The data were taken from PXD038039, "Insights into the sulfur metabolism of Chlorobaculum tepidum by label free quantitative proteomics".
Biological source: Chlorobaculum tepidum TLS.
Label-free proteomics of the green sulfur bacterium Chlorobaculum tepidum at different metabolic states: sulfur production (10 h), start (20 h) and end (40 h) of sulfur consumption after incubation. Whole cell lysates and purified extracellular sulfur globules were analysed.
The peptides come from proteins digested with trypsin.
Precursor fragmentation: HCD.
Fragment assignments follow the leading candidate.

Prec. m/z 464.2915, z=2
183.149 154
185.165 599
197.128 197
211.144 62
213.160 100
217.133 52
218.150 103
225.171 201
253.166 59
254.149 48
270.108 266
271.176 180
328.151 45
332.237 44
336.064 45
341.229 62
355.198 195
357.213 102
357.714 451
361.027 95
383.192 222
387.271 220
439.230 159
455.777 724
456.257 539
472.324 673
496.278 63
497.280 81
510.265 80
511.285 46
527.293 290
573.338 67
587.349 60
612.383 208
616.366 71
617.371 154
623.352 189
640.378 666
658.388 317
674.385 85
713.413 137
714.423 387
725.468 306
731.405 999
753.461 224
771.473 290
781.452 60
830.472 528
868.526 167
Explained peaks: b2-NH3 = 253.166; y2-NH3 = 271.176; b3 = 341.229; b4-NH3 = 439.230; p-NH3++ = 455.777; b4 = 456.257; y4 = 472.324; b5-NH3 = 510.265; b5 = 527.293; y5 = 587.349; a6 = 612.383; b6-NH3 = 623.352; b6 = 640.378; y6 = 658.388; a7 = 725.468; b7 = 753.461; y7 = 771.473
Proposed peptides:
1) RLADALIR: 0.99
Formula: C40H74N14O11
Explained intensity: 45%
Backbone bonds with an ion: 7 of 7
From protein: NADPH-dependent FMN reductase-like domain-containing protein (CT1462, Q8KCF9)
Order taken from the database: none